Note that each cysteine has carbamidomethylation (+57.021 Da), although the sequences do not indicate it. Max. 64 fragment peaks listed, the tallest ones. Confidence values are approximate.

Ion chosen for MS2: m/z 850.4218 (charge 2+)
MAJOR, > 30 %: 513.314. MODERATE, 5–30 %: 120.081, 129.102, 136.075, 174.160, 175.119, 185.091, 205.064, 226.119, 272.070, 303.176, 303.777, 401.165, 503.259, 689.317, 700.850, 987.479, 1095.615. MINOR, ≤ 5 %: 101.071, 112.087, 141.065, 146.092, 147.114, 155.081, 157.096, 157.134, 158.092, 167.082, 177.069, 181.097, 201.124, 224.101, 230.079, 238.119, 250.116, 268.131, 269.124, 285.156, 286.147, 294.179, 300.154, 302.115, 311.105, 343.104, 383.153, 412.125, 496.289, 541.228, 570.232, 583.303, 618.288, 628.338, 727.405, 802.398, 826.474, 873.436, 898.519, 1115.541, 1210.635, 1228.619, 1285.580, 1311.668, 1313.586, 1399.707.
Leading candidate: M(+15.99)GPSTDPTAVVDPQLR (high)
Modified residues: oxidation on M1 | Mass error: +2.6 ppm | Cleavages seen: 10 of 15 | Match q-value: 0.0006 | Taxon: Drosophila melanogaster | Measured neutral mass: 1698.829 Da | Order not shown by the fragments: M1-G2, P7-A9, P13-L15
Annotation: 513.314 y4 | 1095.615 y10 | 175.119 y1 | 401.165 internal-PSTD | 205.064 b2 | 185.091 internal-PS | 226.119 internal-PQ | 238.119 b3-CH4SO | 101.071 Imm-Q | 157.096 internal-PS-CO | 727.405 y6 | 826.474 y7 | 302.115 b3 | 496.289 y4-NH3 | 158.092 y1-NH3 | 155.081 internal-GP | 1311.668 y12 | 141.065 b2-CH4SO | 1210.635 y11 | 167.082 internal-PS-H2O | 177.069 a2 | 112.087 Imm-R-NH3 | 583.303 internal-PTAVVD | 628.338 y5
Likely interfering peptide: QCANLQNAIADAEQR (2+), giving 303.176 y2 | 689.317 y6 | 802.398 y7 | 873.436 y8 | 987.479 y9 | 1115.541 y10 | 1228.619 y11

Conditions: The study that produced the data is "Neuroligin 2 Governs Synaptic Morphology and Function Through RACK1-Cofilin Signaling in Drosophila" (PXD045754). The sample was sourced from Drosophila melanogaster. Cleavage enzyme: trypsin. The mass spectrometer used was Q Exactive, with HCD as the fragmentation method.